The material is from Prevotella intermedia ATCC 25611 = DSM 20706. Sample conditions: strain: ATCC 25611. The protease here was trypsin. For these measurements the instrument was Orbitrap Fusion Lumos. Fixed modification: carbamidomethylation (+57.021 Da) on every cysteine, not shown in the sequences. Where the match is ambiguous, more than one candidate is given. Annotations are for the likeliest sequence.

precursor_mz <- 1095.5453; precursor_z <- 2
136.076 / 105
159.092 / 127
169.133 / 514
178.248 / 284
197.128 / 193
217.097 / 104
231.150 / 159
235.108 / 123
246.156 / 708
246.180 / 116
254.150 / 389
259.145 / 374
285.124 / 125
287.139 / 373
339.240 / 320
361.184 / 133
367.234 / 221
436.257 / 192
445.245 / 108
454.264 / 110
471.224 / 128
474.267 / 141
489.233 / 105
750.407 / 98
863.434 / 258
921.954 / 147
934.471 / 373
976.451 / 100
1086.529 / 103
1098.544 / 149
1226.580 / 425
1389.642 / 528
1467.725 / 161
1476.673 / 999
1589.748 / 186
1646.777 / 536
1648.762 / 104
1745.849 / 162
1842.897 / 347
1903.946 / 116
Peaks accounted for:
- 246.156: y2 +AR
- 361.184: y3 +D
- 474.267: y4 +L
- 863.434: y7 +NFQ
- 934.471: y8 +A
- 1226.580: y10 +EY
- 1389.642: y11 +Y
- 1476.673: y12 +S
- 1589.748: y13 +L
- 1646.777: y14 +G
- 1745.849: y15 +V
- 1842.897: y16 +P
- 921.954: y16^2+
- 235.108: b2 +FS
- 445.245: b4 +IP
- 217.097: b2-H2O
- 169.133: PV-CO internal
- 197.128: PV internal
- 254.150: PVG internal
- 367.234: IPVG internal
- 454.264: PVGLS internal
- 136.076: imm(Y)
Top hit: FSIPVGLSYEYANFQLDAR
ID confidence: high, 99%
Modifications: none
Calculated mass: 2189.0793 Da
Precursor error: -1.5 ppm
Intensity explained: 68%
Neutral mass: 2189.076 Da
Specificity: one end was not made by the enzyme
Residues whose order the peaks leave open: F1-S2, E10-Y11, N13-Q15, A18-R19